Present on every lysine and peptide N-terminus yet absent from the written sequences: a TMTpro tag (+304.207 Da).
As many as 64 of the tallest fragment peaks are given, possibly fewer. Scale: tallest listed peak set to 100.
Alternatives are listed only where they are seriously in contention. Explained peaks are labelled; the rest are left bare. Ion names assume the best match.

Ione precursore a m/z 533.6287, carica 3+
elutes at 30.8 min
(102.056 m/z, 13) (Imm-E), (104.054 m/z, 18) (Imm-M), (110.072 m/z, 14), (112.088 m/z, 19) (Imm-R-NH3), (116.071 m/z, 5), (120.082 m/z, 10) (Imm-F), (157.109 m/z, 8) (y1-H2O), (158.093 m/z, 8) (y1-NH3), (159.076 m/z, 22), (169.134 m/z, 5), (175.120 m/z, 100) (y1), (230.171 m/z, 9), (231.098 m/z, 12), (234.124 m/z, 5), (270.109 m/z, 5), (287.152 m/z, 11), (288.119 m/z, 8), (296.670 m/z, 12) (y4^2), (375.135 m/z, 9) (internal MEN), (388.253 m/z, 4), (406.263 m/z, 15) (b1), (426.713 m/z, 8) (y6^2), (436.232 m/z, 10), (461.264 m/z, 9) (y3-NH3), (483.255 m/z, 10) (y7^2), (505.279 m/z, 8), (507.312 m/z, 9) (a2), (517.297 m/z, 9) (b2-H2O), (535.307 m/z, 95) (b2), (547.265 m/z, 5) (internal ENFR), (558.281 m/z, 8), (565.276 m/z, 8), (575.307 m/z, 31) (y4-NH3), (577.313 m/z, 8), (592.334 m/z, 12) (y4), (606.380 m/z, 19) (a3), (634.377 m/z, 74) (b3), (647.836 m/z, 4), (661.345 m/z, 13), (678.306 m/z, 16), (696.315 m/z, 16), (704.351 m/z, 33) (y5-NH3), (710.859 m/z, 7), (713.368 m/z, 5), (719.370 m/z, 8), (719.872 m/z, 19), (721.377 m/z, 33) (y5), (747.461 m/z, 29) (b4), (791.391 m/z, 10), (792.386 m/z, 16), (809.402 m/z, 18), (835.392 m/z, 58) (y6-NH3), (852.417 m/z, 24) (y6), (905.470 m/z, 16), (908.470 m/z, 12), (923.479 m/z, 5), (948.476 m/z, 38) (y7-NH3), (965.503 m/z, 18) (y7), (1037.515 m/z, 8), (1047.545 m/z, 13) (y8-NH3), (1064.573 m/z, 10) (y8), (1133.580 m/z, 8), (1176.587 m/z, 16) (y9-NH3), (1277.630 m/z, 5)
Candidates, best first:
1. TEVLMENFRR | 0.99
Modified residues: only the fixed ones; Molecular formula: C63[13C]7H116N18[15N]2O20S; Calculated mass: 1597.8571 Da; Explained intensity: 70%; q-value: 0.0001; Organism: Mus musculus; Precursor neutral mass: 1597.864 Da

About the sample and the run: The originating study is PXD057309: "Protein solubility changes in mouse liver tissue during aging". The sample derives from Mus musculus. Recorded for this sample: run type: fraction series; material: liver; fraction: 48. Protease: trypsin. Fragmentation by HCD; spectra measured on Orbitrap Exploris 480.